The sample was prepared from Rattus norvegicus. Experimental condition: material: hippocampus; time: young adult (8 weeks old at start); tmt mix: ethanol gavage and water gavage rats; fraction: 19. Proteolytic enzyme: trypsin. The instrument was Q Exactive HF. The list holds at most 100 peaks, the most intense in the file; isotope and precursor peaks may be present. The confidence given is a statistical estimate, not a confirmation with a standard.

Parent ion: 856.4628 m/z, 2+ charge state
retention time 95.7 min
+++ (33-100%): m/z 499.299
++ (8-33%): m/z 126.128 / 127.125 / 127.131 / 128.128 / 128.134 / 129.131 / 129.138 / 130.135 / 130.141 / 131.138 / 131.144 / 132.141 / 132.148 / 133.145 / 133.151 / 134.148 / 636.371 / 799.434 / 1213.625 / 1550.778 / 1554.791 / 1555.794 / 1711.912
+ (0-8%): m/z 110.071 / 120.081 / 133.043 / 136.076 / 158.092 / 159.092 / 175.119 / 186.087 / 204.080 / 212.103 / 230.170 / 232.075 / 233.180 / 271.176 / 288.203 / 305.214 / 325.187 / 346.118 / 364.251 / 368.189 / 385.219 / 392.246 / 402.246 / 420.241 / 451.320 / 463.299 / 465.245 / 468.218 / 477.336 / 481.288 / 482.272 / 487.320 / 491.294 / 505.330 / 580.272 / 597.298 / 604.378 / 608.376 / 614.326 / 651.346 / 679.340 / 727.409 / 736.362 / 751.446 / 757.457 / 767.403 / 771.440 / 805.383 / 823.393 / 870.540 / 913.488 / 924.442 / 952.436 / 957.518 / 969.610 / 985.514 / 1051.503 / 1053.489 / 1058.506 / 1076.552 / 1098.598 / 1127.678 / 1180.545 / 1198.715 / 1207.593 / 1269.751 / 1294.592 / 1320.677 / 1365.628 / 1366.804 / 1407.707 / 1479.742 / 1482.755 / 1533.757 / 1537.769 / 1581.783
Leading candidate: [+304.2071]-SLMYWLDPNLR
Assignment confidence: confident
Could also be: -
Modified residues: a TMTpro tag on the N-terminus
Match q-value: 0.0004
Protein: Phosphatidylserine synthase 1 (Ptdss1, Q5PQL5)
Residues: 128-138
Protein's organism: Rattus norvegicus
Neutral mass: 1710.911 Da
Order not shown by the fragments: none
Ion assignments:
175.119  y1 +R
288.203  y2 +L
402.246  y3 +N
499.299  y4 +P
614.326  y5 +D
727.409  y6 +L
913.488  y7 +W
1076.552  y8 +Y
1207.593  y9 +M
1320.677  y10 +L
392.246  b1 +[+304.2071]-S
505.330  b2 +L
636.371  b3 +M
799.434  b4 +Y
985.514  b5 +W
1098.598  b6 +L
1213.625  b7 +D
158.092  y1-NH3
271.176  y2-NH3
385.219  y3-NH3
481.288  y4-H2O
482.272  y4-NH3
597.298  y5-NH3
487.320  b2-H2O
364.251  a1
477.336  a2
608.376  a3
771.440  a4
957.518  a5
1711.912  prec
212.103  internal PN
325.187  internal PNL
136.076  imm Y
159.092  imm W
305.214  intact tag
126.128  reporter
127.125  reporter
127.131  reporter
128.128  reporter
128.134  reporter
129.131  reporter
129.138  reporter
130.135  reporter
130.141  reporter
131.138  reporter
131.144  reporter
132.141  reporter
132.148  reporter
133.145  reporter
133.151  reporter
134.148  reporter